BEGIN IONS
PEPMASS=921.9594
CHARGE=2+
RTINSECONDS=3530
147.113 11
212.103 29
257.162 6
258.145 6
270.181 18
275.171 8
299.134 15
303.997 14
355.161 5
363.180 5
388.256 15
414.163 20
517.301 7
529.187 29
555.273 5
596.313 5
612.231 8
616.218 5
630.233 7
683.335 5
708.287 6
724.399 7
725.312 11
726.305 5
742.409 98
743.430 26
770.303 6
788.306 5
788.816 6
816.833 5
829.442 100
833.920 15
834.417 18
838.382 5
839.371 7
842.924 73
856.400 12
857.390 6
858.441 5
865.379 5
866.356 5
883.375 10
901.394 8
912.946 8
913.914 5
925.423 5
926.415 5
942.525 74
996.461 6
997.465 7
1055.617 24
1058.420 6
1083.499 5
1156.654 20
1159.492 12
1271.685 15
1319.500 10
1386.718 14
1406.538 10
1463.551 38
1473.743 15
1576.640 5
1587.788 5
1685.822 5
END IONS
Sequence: ASPNSDDTILSPQELQK, 0.99
Molecular formula: C77H127N21O31
Precursor mass error: +1.9 ppm
Backbone bonds with an ion: 14 of 16
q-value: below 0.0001
Protein match: Armadillo repeat-containing X-linked protein 3 (ARMCX3, E1BE36)
Protein positions: 109-125
Taxon: Bos taurus
Neutral mass: 1841.904 Da
Order not fixed by the main ion series: A1-S2, P12-Q13
Peaks accounted for:
147.113 y1
275.171 y2
388.256 y3
517.301 y4
742.409 y6
829.442 y7
942.525 y8
1055.617 y9
1156.654 y10
1271.685 y11
1386.718 y12
1473.743 y13
1587.788 y14
842.924 y15^2+
788.306 b8
901.394 b9
257.162 y2-18
258.145 y2-17
724.399 y6-18
833.920 y15-18^2+
834.417 y15-17^2+
770.303 b8-18
883.375 b9-18
996.461 b10-18
1083.499 b11-18
912.946 p-18^2+
212.103 internal PN
299.134 internal SPN
355.161 internal PQE
414.163 internal PNSD
529.187 internal PNSDD
630.233 internal PNSDDT
997.465 b10-18 13C

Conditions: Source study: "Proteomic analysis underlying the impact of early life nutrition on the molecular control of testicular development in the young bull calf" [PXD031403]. The material is from Bos taurus. Digestion protease: trypsin. Peptides were fragmented with HCD and the spectra were recorded on Q Exactive.